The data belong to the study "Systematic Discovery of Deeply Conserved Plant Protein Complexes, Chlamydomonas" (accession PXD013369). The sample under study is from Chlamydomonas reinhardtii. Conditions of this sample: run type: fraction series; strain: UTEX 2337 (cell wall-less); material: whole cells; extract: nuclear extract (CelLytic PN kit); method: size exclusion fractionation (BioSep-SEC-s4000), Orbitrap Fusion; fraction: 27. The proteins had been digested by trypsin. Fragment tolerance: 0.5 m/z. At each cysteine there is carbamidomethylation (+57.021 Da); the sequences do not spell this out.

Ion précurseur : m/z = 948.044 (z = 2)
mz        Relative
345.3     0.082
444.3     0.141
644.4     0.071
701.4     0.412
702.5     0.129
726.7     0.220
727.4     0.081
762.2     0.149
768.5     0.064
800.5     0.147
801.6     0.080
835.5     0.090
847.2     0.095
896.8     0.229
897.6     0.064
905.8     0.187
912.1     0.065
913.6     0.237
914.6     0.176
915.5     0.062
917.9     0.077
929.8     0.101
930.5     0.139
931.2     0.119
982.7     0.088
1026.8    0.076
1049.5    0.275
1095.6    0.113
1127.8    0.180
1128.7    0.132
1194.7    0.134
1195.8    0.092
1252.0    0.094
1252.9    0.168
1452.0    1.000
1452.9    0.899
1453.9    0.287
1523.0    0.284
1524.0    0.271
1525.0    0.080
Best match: MAAVAPNLTILVGELVGAR (prob. 0.99)
Modifications: none; Formula: C84H147N23O24S; Matched intensity: 70%; Bond coverage: 9 of 18; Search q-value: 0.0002; From protein: Nop domain-containing protein (CHLRE_10g441400v5, A0A2K3DAI9); Protein positions: 278-296; Taxon: Chlamydomonas reinhardtii; Precursor neutral mass: 1894.073 Da
Peak identities: 644.4 y6; 701.4 y7 +G; 800.5 y8 +V; 913.6 y9 +L; 1026.8 y10 +I; 1127.8 y11 +T; 1452.0 y14 +PNL; 726.7 y14++; 1523.0 y15 +A; 762.2 y15++; 847.2 y17++ +AV; 444.3 b5; 768.5 b8 +PNL; 1095.6 b11 +TIL; 1194.7 b12 +V; 345.3 a4; 702.5 y7 isotope; 801.6 y8 isotope; 914.6 y9 isotope; 1128.7 y11 isotope; 1195.8 b12 isotope; 1452.9 y14 isotope; 1524.0 y15 isotope